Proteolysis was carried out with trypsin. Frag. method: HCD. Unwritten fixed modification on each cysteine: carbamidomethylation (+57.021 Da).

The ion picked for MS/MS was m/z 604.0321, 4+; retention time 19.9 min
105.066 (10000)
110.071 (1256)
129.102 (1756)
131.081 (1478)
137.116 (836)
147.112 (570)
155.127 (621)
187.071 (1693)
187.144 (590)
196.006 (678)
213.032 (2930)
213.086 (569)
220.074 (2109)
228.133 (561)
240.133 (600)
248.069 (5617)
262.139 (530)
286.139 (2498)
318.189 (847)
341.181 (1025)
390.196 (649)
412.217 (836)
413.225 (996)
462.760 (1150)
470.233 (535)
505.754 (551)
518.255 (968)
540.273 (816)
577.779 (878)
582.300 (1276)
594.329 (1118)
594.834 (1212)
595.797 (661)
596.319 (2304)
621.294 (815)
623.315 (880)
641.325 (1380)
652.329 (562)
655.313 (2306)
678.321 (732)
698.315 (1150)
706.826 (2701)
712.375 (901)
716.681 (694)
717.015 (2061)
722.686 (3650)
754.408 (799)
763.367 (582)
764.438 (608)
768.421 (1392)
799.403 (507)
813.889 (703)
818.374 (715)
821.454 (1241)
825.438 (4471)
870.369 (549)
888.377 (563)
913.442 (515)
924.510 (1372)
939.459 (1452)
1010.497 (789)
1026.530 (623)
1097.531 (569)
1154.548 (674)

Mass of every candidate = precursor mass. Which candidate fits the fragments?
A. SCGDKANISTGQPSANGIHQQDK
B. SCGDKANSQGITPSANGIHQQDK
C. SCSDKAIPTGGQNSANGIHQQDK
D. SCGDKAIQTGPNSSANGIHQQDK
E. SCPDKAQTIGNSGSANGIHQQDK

(E)

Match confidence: 99%
Ion assignments:
- 110.071: imm H
- 129.102: y1-H2O
- 147.112: y1
- 213.086: internal PD
- 220.074: a2
- 248.069: b2
- 262.139: y2
- 341.181: internal PDK
- 390.196: y3
- 412.217: internal PDKA
- 470.233: y8++
- 505.754: y9++
- 518.255: y4
- 540.273: internal PDKAQ
- 577.779: y11++
- 621.294: y12++
- 641.325: internal PDKAQT
- 655.313: y5
- 678.321: y13++
- 698.315: y14-NH3++
- 706.826: y14++
- 722.686: y21+++
- 763.367: y15++
- 813.889: y16++
- 870.369: b8-H2O
- 888.377: b8
- 913.442: y18++
- 939.459: y8
- 1010.497: y9
- 1097.531: y10
- 1154.548: y11